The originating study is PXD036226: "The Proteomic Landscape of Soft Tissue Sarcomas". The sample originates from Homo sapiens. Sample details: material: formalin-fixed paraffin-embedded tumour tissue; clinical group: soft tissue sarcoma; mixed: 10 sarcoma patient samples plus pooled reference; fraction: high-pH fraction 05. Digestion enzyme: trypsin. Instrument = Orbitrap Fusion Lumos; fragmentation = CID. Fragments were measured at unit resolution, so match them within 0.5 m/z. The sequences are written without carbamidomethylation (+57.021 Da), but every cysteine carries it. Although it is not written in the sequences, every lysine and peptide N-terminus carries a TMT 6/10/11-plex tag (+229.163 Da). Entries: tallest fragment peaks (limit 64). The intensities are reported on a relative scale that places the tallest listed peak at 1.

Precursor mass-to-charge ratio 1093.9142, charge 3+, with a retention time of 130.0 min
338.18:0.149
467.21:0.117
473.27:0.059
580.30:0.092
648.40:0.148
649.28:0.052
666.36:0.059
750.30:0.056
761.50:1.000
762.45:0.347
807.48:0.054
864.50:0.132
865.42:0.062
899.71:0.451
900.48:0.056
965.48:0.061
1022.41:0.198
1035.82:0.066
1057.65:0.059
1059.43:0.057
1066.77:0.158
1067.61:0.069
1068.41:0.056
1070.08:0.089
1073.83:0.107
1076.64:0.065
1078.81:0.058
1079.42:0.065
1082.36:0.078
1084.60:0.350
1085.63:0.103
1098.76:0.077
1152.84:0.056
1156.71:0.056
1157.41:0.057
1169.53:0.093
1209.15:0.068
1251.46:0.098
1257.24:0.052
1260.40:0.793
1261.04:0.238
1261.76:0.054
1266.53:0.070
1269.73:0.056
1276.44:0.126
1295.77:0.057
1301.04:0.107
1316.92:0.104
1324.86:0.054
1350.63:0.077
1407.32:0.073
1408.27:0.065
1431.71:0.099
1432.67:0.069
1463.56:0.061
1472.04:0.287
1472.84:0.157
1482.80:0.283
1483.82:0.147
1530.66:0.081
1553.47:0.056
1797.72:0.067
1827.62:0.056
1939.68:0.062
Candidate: GTLFLPPEPGPFPGIVDM(ox)FGTGGGLLEYR
Certainty: near certain, 99%
Modified residues: oxidation on M18
Calculated mass: 3278.6889 Da
Precursor error: +9.7 ppm
Explained intensity: 68%
Bonds covered: 16 of 28
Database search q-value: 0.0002
Measured neutral mass: 3278.721 Da
Assignments:
338.18:0.149 = y2
467.21:0.117 = y3
473.27:0.059 = a3
580.30:0.092 = y4
648.40:0.148 = b4
649.28:0.052 = b4 isotope
666.36:0.059 = ?
750.30:0.056 = y6
761.50:1.000 = b5
762.45:0.347 = b5 isotope
807.48:0.054 = y7
864.50:0.132 = y8
865.42:0.062 = y8 isotope
899.71:0.451 = y17^2+
900.48:0.056 = ?
965.48:0.061 = y9
1022.41:0.198 = y10
1035.82:0.066 = ?
1057.65:0.059 = ?
1059.43:0.057 = ?
1066.77:0.158 = ?
1067.61:0.069 = ?
1068.41:0.056 = ?
1070.08:0.089 = ?
1073.83:0.107 = ?
1076.64:0.065 = ?
1078.81:0.058 = ?
1079.42:0.065 = ?
1082.36:0.078 = ?
1084.60:0.350 = b8
1085.63:0.103 = b8 isotope
1098.76:0.077 = y21^2+
1152.84:0.056 = ?
1156.71:0.056 = ?
1157.41:0.057 = ?
1169.53:0.093 = y11
1209.15:0.068 = ?
1251.46:0.098 = ?
1257.24:0.052 = ?
1260.40:0.793 = y24^2+
1261.04:0.238 = ?
1261.76:0.054 = ?
1266.53:0.070 = ?
1269.73:0.056 = ?
1276.44:0.126 = ?
1295.77:0.057 = ?
1301.04:0.107 = ?
1316.92:0.104 = y25^2+
1324.86:0.054 = ?
1350.63:0.077 = b25^2+
1407.32:0.073 = b26^2+
1408.27:0.065 = ?
1431.71:0.099 = y13
1432.67:0.069 = y13 isotope
1463.56:0.061 = ?
1472.04:0.287 = b27^2+
1472.84:0.157 = ?
1482.80:0.283 = b12
1483.82:0.147 = b12 isotope
1530.66:0.081 = y14
1553.47:0.056 = b28^2+
1797.72:0.067 = ?
1827.62:0.056 = ?
1939.68:0.062 = ?